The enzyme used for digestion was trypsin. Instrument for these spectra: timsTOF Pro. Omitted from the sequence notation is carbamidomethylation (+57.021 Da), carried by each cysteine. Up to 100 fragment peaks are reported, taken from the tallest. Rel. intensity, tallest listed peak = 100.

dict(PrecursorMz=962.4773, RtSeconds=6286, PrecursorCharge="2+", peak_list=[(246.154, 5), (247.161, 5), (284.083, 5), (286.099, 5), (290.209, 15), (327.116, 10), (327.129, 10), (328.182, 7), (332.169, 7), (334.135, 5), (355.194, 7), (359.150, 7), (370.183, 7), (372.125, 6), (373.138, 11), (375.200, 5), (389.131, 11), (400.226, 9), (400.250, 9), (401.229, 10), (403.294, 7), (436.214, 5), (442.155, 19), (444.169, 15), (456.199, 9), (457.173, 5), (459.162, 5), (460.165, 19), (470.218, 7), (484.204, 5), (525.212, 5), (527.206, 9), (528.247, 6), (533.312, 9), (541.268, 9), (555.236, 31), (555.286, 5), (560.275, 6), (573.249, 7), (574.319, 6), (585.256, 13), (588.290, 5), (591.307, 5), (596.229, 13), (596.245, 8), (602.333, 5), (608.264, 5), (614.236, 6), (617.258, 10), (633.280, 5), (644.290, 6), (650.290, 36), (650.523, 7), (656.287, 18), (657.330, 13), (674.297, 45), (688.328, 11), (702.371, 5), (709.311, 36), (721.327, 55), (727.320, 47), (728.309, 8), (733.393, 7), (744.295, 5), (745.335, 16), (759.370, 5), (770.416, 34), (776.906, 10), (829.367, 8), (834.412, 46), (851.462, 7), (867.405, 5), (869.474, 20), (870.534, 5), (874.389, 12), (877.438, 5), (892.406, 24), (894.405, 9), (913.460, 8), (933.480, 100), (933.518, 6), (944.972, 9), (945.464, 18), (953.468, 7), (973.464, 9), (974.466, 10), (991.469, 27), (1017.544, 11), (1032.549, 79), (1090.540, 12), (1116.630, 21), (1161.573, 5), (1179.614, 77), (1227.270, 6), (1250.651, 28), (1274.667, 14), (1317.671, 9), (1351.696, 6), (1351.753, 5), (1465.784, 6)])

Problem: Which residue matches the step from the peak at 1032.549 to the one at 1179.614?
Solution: The spacing comes out at 147.065. That corresponds to phenylalanine (F), residue mass 147.068.

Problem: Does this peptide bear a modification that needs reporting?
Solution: Yes, it carries oxidation on M14.

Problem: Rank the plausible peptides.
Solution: DADASLTAFVVIAM[Oxidation]QEAR
ID confidence: 0.99

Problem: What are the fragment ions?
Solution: [(933.480, "y8+"), (1032.549, "y9+"), (1179.614, "y10+"), (721.327, "y6+"), (727.320, "b8-H2O+"), (834.412, "y7+"), (674.297, "b7+"), (650.290, "y5+"), (770.416, "y7-CH4SO+"), (555.236, "b6-H2O+"), (1250.651, "y11+"), (991.469, "b10+"), (892.406, "b9+"), (460.165, "b5+"), (442.155, "b5-H2O+"), (656.287, "b7-H2O+"), (745.335, "b8+"), (1274.667, "b13+"), (657.330, "y6-CH4SO+"), (1090.540, "b11+"), (874.389, "b9-H2O+"), (373.138, "b4+"), (974.466, "b10-H2O+ isotope"), (973.464, "b10-H2O+"), (573.249, "b6+"), (953.468, "precursor-H2O++"), (1351.696, "y12+"), (284.083, "b3-H2O+"), (246.154, "y2+"), (375.200, "y3+")]

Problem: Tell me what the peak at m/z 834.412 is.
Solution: At m/z 834.412: y7+, corresponding to the last 7 residues (IAMQEAR), charge 1+.